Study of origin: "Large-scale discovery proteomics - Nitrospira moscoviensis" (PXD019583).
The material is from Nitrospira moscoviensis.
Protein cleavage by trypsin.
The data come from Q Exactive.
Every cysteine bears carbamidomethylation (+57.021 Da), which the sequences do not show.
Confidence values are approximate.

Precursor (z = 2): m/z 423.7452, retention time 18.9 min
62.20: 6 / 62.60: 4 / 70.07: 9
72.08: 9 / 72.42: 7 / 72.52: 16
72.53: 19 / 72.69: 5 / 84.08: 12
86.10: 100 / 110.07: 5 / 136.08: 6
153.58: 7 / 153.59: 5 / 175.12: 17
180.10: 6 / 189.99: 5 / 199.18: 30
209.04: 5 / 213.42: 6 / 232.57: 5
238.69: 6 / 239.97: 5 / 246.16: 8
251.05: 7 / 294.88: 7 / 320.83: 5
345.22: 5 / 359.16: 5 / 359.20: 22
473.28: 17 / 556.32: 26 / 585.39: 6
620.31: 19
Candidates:
* LLM[Oxidation]QVAR (99%)
Chemical formula: C36H67N11O10S
Calculated monoisotopic mass: 845.4793 Da
Share of listed intensity explained: 55%
Cleavages seen: 5 of 6
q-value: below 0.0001
Protein: NAD-dependent aldehyde dehydrogenase (NITMOv2_4299, A0A0K2GIB6)
Position in protein: 302-308
Organism: Nitrospira moscoviensis
Neutral mass: 845.476 Da
Assigned peaks: V immonium 72.08, L/I immonium 86.10, y1 175.12, a2 199.18, y2 246.16, y3 345.22, y4 473.28, y5-CH4SO 556.32, y5 620.31